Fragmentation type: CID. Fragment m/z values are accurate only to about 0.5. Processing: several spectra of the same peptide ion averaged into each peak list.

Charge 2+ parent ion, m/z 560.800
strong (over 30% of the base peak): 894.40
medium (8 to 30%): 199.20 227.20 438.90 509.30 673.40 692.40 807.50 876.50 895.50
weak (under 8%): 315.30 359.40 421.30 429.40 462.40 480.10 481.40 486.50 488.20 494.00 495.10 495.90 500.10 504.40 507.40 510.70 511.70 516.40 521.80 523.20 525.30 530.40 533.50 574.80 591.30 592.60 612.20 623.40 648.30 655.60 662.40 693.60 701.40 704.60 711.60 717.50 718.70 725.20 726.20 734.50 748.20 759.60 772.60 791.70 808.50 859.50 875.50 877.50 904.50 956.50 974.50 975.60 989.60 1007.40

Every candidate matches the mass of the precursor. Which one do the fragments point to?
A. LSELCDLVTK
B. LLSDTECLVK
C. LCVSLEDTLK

It is B, LLSDTECLVK. Looking at matched b and y ions, we get 4 for A, 13 for B and 7 for C.

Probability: 0.99
What each peak is:
199.20  a2
227.20  b2
429.40  b4
438.90  y8-H2O^2
462.40  y4
504.40  y9^2
530.40  b5
591.30  y5
692.40  y6
807.50  y7
808.50  y7 iso1
875.50  b8
876.50  y8-H2O
894.40  y8
895.50  y8 iso1
956.50  b9-H2O
974.50  b9
975.60  b9 iso1
989.60  y9-H2O